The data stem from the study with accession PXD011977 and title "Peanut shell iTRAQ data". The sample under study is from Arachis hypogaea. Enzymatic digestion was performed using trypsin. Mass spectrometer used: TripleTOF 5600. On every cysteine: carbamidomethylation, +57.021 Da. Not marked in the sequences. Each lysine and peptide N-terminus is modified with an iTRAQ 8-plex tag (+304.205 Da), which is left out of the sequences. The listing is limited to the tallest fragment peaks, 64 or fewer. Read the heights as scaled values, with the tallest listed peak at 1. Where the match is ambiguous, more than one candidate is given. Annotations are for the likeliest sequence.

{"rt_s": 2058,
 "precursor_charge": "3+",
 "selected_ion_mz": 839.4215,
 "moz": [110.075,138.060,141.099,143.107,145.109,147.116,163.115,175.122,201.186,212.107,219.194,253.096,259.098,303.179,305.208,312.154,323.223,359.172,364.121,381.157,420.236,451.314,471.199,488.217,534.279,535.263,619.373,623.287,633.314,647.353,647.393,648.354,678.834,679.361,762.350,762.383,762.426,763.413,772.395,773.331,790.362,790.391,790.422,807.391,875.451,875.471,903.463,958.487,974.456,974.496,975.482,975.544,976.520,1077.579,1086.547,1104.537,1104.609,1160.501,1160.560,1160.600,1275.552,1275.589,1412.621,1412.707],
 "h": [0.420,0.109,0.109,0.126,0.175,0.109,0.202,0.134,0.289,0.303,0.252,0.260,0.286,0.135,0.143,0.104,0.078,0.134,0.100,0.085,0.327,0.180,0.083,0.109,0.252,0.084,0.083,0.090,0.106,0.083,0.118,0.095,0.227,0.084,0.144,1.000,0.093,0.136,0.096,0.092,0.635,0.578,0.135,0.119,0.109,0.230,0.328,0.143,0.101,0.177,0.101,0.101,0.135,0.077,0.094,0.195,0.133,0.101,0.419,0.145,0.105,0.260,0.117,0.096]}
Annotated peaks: 303.179 is y2, 359.172 is int PNF, 420.236 is b1, 534.279 is b2, 619.373 is a3, 647.353 is b3, 678.834 is b9^2, 762.350 is y12-17^2, 762.383 is b4, 790.391 is y6, 807.391 is b11^2, 875.471 is b5, 903.463 is y7, 974.496 is y8, 976.520 is b6, 1160.560 is y9, 1275.589 is y10
What it could be:
1. DNLDITQHDWALPNFEQR [99%]
Mods: only the fixed ones
Chemical formula: C104[13C]7H166N31[15N]O35
Monoisotopic mass: 2515.2399 Da
Share of listed intensity explained: 40%
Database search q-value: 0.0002